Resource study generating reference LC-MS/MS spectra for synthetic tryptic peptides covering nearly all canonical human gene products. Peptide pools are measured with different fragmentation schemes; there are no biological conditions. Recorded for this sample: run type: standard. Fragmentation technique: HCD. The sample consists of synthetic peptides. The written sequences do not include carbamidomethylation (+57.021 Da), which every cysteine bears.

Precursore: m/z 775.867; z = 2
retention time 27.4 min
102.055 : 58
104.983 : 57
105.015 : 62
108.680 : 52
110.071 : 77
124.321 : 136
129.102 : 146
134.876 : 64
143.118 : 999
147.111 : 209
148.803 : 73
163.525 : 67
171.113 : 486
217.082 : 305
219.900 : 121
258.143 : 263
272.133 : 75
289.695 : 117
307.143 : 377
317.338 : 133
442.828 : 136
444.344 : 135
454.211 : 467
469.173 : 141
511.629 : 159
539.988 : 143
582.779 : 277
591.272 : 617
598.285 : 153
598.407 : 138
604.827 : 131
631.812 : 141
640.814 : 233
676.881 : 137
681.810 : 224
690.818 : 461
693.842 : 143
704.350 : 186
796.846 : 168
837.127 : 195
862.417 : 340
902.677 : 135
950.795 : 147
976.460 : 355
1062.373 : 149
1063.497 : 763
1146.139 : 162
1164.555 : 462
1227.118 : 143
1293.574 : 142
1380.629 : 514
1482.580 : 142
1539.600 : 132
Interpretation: GISETSNSALHFCK (secure)
PTMs: only the fixed ones; Chemical formula: C65H103N19O23S; Theoretical neutral mass: 1549.7195 Da; Share of listed intensity explained: 65%; Bond coverage: 11 of 13
Fragment annotation: 102.055 -> immonium E | 110.071 -> immonium H | 129.102 -> y1-H2O | 143.118 -> a2 | 147.111 -> y1 | 171.113 -> b2 | 217.082 -> internal-SE | 258.143 -> b3 | 307.143 -> y2 | 454.211 -> y3 | 582.779 -> y10^2+ | 591.272 -> y4 | 681.810 -> y12-H2O^2+ | 690.818 -> y12^2+ | 704.350 -> y5 | 862.417 -> y7 | 976.460 -> y8 | 1063.497 -> y9 | 1164.555 -> y10 | 1293.574 -> y11 | 1380.629 -> y12